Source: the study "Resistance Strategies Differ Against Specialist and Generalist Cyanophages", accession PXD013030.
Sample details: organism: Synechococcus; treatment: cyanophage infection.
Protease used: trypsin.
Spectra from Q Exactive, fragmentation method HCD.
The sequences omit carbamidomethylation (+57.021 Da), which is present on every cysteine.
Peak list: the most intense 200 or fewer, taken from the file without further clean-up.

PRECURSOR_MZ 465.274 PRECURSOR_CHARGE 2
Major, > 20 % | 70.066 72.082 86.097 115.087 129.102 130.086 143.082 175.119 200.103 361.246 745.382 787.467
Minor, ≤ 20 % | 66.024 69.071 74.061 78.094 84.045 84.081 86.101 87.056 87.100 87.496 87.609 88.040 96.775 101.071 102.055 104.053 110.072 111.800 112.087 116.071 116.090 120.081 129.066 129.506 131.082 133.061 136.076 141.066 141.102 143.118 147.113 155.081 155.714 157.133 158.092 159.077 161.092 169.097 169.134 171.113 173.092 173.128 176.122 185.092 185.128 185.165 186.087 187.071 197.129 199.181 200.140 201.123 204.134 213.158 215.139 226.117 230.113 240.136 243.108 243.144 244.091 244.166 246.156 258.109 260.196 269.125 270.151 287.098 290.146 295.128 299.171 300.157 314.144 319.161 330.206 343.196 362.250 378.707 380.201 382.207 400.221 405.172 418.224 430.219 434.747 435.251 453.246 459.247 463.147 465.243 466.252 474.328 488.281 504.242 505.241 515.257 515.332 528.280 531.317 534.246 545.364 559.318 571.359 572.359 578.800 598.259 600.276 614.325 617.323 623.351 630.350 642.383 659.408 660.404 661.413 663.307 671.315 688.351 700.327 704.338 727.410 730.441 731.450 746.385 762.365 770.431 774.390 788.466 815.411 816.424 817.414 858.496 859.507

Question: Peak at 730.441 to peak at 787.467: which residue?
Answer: Gap of 57.026 observed, consistent with residue mass 57.021 for glycine (G).

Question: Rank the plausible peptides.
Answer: AAGANAITLK - near certain, 99%

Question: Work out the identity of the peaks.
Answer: 86.097 -> imm. L/I, 115.087 -> a2, 143.082 -> b2, 787.467 -> y8, 361.246 -> y3, 130.086 -> y1-NH3, 200.103 -> b3, 129.102 -> y1-H2O, 157.133 -> int AI-CO, 659.408 -> y6, 788.466 -> y8 13C, 84.081 -> imm. K-NH3, 147.113 -> y1, 101.071 -> int AG-CO, 185.128 -> int AI, 129.066 -> int AG, 74.061 -> imm. T, 314.144 -> int AGAN, 474.328 -> y4, 545.364 -> y5, 730.441 -> y7, 87.056 -> imm. N, 260.196 -> y2, 243.108 -> int GAN, 158.092 -> int AN-CO, 299.171 -> int NAI, 186.087 -> int AN, 858.496 -> y9, 215.139 -> int IT, 116.090 -> a2 13C, 87.100 -> imm. L/I 13C, 362.250 -> y3 13C, 642.383 -> y6-NH3, 731.450 -> y7 13C, 400.221 -> int NAIT, 770.431 -> y8-NH3, 197.129 -> int IT-H2O, 859.507 -> y9 13C, 330.206 -> y6^2+

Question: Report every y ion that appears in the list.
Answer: y1, y2, y3, y4, y5, y6, y7, y8 and y9.

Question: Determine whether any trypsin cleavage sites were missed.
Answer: The peptide contains none.